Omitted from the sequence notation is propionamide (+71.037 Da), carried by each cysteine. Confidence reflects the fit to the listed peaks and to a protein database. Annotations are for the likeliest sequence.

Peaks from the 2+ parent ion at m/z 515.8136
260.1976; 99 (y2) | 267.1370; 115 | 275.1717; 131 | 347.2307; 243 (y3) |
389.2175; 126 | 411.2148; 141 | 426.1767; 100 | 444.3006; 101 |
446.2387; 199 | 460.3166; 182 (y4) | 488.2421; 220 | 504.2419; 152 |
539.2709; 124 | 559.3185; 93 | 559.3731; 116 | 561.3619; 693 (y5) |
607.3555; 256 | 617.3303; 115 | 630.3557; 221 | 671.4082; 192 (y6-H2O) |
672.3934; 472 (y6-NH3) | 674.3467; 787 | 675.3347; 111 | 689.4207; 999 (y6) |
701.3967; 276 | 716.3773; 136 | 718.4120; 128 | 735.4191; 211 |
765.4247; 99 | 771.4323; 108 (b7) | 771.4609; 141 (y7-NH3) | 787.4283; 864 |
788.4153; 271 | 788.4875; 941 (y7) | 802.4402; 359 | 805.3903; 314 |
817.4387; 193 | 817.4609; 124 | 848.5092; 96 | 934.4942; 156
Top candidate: EIVQTLSLK
Confidence: confident, 99%
Molecular formula: C46H83N11O15
Calculated mass: 1029.6070 Da
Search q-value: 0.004
Cleavage: one end was not made by the enzyme

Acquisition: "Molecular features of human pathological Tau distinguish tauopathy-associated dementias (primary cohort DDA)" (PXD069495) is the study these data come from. The sample was obtained from Homo sapiens. Conditions of this sample: material: cerebral cortex; clinical group: Alzheimer disease; extract: sarkosyl-insoluble fraction. Protease used: trypsin. Instrument | timsTOF Pro.